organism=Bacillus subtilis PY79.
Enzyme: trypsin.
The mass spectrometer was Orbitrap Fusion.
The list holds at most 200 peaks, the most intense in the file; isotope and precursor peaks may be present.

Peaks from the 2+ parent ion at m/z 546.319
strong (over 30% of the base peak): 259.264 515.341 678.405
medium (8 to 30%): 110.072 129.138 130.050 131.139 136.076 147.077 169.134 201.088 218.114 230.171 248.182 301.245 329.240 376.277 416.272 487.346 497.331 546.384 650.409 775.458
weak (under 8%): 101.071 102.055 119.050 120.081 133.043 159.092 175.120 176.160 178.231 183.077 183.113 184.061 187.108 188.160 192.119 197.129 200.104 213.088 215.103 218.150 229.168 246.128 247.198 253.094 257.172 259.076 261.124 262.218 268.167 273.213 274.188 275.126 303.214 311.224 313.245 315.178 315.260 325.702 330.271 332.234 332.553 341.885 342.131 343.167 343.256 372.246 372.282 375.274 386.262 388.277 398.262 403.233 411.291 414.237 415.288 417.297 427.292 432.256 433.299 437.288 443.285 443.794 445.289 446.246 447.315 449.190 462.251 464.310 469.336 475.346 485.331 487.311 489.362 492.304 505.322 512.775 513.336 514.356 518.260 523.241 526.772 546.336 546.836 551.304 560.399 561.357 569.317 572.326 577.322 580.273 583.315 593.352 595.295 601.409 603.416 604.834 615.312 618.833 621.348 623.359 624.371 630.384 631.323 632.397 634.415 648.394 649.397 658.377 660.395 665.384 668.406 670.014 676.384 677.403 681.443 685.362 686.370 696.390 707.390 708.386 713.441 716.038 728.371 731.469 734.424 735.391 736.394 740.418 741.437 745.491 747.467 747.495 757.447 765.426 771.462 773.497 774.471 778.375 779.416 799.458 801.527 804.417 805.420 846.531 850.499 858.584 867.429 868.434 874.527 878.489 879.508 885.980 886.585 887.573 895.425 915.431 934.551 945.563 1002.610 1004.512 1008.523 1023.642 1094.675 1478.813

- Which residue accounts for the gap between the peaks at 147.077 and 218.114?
  The spacing of 71.037 matches alanine (A), whose residue mass is 71.037.

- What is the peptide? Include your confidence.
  {"[TMT6plex]-VSVYPVAQ": "secure"}

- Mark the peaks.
  101.071 (immonium Q) | 129.138 (reporter) | 131.139 (reporter) | 136.076 (immonium Y) | 147.077 (y1) | 169.134 (int(PV-CO)) | 187.108 (int(SV)) | 197.129 (int(PV)) | 200.104 (y2-H2O) | 201.088 (y2-NH3) | 218.114 (y2) | 230.171 (tag ion) | 261.124 (int(YP)) | 268.167 (int(PVA)) | 301.245 (a1) | 329.240 (b1) | 388.277 (a2) | 398.262 (b2-H2O) | 414.237 (y4) | 416.272 (b2) | 487.346 (a3) | 497.331 (b3-H2O) | 515.341 (b3) | 650.409 (a4) | 660.395 (b4-H2O) | 678.405 (b4) | 747.467 (a5) | 757.447 (b5-H2O) | 775.458 (b5) | 846.531 (a6) | 874.527 (b6) | 945.563 (b7)